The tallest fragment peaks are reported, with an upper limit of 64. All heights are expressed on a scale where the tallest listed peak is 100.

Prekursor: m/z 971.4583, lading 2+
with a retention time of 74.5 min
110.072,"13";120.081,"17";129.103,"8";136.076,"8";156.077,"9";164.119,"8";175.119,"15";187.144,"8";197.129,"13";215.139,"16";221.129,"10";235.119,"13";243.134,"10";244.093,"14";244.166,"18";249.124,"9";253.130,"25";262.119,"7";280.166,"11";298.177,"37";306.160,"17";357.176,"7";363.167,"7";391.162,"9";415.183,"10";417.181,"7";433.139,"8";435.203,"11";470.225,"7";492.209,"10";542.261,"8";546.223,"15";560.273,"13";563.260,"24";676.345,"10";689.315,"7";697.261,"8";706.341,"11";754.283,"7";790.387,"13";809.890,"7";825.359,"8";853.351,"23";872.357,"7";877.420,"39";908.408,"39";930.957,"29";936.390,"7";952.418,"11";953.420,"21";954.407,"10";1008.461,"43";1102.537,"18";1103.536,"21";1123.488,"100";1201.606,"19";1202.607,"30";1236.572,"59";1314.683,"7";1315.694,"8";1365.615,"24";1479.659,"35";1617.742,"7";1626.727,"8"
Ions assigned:
m/z 175.12: y1 +R
m/z 306.16: y2 +M
m/z 435.20: y3 +E
m/z 563.26: y4 +Q
m/z 676.35: y5 +I
m/z 790.39: y6 +N
m/z 877.42: y7 +S
m/z 1008.46: y8 +M
m/z 1123.49: y9 +D
m/z 1236.57: y10 +I
m/z 1365.62: y11 +E
m/z 1479.66: y12 +N
m/z 1626.73: y13 +F
m/z 215.14: b2 +LT
m/z 706.34: b6
m/z 197.13: b2-H2O
m/z 298.18: b3-H2O
m/z 560.27: b5-NH3
m/z 689.32: b6-NH3
m/z 187.14: a2
m/z 221.13: TF-CO internal
m/z 243.13: EI internal
m/z 244.09: NE internal
m/z 249.12: TF internal
m/z 262.12: FN internal
m/z 357.18: NEI internal
m/z 363.17: TFN internal
m/z 391.16: FNE internal
m/z 492.21: TFNE internal
m/z 120.08: imm. F
Possible sequences:
- LTTFNEIDMSNIQEMR: 99%
Modifications: none
Monoisotopic mass: 1940.8972 Da
Precursor error: +2.5 ppm
Bonds covered: 14 of 15
Protein match: Dihydrolipoyllysine-residue succinyltransferase component of 2-oxoglutarate dehydrogenase complex, mitochondrial (DLST, P36957)
Taxon: Homo sapiens
Residues the ladder does not order: L1-T2

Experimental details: The biological source of the sample is Homo sapiens. The sample: material: kidney tissue; method: LC-MS/MS, Q Exactive HF. Precursors were fragmented using HCD.